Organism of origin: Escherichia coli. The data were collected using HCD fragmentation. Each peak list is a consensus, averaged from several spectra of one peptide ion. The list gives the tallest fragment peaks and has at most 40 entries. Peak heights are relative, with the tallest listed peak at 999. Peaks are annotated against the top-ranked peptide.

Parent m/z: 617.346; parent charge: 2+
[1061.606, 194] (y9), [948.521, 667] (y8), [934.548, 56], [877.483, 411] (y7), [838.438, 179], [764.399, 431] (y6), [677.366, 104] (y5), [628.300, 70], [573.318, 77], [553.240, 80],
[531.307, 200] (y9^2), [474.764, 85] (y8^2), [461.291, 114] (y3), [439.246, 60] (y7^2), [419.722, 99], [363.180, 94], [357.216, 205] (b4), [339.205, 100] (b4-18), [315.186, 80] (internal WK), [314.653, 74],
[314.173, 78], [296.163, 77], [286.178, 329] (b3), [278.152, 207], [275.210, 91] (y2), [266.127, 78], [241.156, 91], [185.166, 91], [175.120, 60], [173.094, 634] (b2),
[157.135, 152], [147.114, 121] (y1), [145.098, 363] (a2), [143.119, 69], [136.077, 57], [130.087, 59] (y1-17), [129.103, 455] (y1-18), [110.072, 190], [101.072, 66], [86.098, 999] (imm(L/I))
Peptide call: TAIALSSEWKK
Assignment confidence: confident
Formula: C56H92N14O17
Theoretical neutral mass: 1232.6765 Da
Taxon: Escherichia coli